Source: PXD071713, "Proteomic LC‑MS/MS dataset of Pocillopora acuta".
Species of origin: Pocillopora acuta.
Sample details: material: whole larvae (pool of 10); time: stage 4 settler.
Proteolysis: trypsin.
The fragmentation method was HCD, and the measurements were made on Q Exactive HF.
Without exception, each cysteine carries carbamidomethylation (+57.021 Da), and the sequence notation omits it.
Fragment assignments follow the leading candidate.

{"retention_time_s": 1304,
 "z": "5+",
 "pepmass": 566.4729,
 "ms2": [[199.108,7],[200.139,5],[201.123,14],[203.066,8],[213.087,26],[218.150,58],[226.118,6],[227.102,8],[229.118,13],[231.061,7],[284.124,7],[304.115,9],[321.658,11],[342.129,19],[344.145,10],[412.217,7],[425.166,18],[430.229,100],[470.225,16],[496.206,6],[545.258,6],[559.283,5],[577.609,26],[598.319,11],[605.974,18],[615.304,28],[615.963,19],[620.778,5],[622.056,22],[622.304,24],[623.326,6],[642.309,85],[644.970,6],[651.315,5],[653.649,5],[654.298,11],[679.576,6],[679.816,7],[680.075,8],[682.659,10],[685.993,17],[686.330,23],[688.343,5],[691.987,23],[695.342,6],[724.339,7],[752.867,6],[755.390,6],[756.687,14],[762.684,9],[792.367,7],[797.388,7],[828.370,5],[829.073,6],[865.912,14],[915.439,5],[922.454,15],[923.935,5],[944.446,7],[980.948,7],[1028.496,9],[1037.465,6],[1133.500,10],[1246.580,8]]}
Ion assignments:
| m/z | ion |
|---|---|
| 218.150 | y2 |
| 430.229 | y4 |
| 545.258 | y5 |
| 642.309 | y6 |
| 321.658 | y6++ |
| 755.390 | y7 |
| 559.283 | y10++ |
| 944.446 | y16++ |
| 829.073 | y21+++ |
| 229.118 | b2 |
| 344.145 | b3 |
| 691.987 | b17+++ |
| 200.139 | y2-H2O |
| 412.217 | y4-H2O |
| 201.123 | a2 |
| 199.108 | internal PE-CO |
| 203.066 | internal DD-CO |
| 213.087 | internal DP |
| 226.118 | internal PQ |
| 227.102 | internal PE |
| 231.061 | internal DD |
| 284.124 | internal PDA |
| 342.129 | internal DPE |
| 425.166 | internal PDPD |
| 470.225 | internal PEDK |
| 496.206 | internal PDPDA |
| 598.319 | internal PEDKK |
| 688.343 | internal PQHIPD |
Candidate: IDDPEDKKPEDWDKPQHIPDPDAK (good, 90%)
Modified residues: none; Chemical formula: C124H186N32O44; Share of listed intensity explained: 56%; Observed mass: 2827.328 Da; Residues the ladder does not order: I1-D2, P4-K8, P9-K14, P15-H17, P21-D22, A23-K24